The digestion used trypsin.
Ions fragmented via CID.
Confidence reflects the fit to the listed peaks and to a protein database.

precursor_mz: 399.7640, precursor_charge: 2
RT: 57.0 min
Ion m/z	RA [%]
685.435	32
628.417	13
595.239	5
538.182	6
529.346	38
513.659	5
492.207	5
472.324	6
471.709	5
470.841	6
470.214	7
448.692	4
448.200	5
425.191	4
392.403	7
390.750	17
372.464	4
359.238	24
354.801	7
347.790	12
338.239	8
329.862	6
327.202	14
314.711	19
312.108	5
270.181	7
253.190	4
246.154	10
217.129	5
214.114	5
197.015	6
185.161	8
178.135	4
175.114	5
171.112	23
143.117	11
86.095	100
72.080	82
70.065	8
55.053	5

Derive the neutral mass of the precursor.
797.513 Da, which is the difference m/z − 1.00728 multiplied by 2.

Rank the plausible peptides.
LGVGLLAR (firm, 99%)

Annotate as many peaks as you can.
Imm-V 72.080, Imm-L/I 86.095, a2 143.117, b2 171.112, y2 246.154, b3 270.181, y6^2+ 314.711, b4 327.202, y3 359.238, y4 472.324, y5 529.346, y6 628.417, y7 685.435

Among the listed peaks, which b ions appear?
b2, b3 and b4.

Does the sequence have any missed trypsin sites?
Missed sites: 0.

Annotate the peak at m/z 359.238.
Peak m/z 359.238 -> y3: the last 3 residues (LAR), charge 1+.